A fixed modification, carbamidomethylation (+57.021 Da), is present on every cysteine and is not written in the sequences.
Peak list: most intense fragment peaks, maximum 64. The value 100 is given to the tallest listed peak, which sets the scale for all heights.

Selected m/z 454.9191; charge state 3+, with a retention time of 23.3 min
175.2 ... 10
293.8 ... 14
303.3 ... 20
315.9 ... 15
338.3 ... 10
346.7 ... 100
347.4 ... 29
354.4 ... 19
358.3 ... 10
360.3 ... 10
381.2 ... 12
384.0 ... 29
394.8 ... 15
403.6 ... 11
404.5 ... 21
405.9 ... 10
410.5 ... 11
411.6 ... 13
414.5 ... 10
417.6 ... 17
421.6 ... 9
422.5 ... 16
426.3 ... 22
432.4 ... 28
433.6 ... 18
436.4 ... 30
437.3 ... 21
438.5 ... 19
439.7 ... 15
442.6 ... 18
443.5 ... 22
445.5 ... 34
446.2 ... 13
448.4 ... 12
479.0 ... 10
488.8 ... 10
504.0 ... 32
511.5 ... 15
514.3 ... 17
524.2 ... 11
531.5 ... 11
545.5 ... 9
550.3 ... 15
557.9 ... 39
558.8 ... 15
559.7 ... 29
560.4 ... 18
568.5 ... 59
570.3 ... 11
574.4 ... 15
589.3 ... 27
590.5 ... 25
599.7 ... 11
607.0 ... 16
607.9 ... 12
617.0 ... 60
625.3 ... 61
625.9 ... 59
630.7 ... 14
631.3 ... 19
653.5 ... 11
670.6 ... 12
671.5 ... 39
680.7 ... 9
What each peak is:
- 346.7: y5²⁺
- 625.3: y10²⁺
- 568.5: y9²⁺
- 671.5: b6
- 504.0: y8²⁺
- 432.4: y3
- 404.5: y6²⁺
- 303.3: y2
- 175.2: y1
- 545.5: y4
Putative peptide: INEAKDFLEKR 0.99
Modifications: none; Monoisotopic mass: 1361.7303 Da; Mass error: +3.8 ppm; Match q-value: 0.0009; Measured neutral mass: 1361.735 Da; Order not fixed by the main ion series: A4-K5

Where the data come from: Taxonomy: Saccharomyces cerevisiae. Conditions of this sample: material: whole cells; medium: SD medium pH 4.0 with arginine and lysine; time: 1 h; extract: SDS-PAGE gel slice, trypsin digest; silac mix: light untreated control and heavy 1 mM NaNO2. Enzyme used for proteolysis: trypsin. Run on LTQ Orbitrap, fragmented with CID. Expect fragment mass errors of up to 0.5 m/z.